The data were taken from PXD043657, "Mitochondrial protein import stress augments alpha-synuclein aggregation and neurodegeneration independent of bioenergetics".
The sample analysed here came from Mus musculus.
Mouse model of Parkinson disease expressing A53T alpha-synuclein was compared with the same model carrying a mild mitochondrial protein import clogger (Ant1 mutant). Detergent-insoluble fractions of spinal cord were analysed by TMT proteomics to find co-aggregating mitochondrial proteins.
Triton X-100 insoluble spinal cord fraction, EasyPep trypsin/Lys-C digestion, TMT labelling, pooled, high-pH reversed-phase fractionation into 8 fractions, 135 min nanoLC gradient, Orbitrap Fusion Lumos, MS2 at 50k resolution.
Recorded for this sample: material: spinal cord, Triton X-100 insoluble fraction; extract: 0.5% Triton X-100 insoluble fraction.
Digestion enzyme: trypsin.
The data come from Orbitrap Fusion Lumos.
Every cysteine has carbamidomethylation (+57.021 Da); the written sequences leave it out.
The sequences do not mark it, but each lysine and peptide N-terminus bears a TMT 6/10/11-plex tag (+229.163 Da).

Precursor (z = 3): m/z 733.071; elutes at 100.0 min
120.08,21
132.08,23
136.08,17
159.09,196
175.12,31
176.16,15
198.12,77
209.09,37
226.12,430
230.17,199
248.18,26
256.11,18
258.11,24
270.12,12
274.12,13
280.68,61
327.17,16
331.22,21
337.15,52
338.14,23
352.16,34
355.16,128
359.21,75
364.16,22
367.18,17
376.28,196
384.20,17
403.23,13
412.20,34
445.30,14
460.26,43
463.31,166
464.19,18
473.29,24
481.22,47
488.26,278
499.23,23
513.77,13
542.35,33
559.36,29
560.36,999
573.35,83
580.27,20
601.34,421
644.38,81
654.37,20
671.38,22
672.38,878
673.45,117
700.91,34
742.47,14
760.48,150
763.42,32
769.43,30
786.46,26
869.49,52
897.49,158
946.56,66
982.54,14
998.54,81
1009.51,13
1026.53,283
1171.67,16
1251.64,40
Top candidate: EELAPQEPQWSLPSK
Confidence in the match: 0.99
Could also be: n/a
Share of listed intensity explained: 91%
Protein: MAP7 domain-containing protein 1 (Map7d1, A2AJI0)
Taxon: Mus musculus
Observed mass: 2196.191 Da
Marked peaks:
mz,ion
376.28,y(1)
463.31,y(2)
560.36,y(3)
280.68,y(3)++
673.45,y(4)
760.48,y(5)
946.56,y(6)
1171.67,y(8)
763.42,y(11)++
359.21,b(1)
488.26,b(2)
601.34,b(3)
672.38,b(4)
769.43,b(5)
897.49,b(6)
1026.53,b(7)
1251.64,b(9)
445.30,y(2)-H2O
542.35,y(3)-H2O
742.47,y(5)-H2O
654.37,b(4)-H2O
1009.51,b(7)-NH3
331.22,a(1)
460.26,a(2)
573.35,a(3)
644.38,a(4)
869.49,a(6)
998.54,a(7)
198.12,PQ-CO internal
226.12,PQ internal
256.11,WS-H2O internal
258.11,QE internal
274.12,WS internal
337.15,PQE-H2O internal
355.16,PQE internal
412.20,PQW internal
499.23,PQWS internal
580.27,PQEPQ internal
159.09,immonium W
230.17,intact tag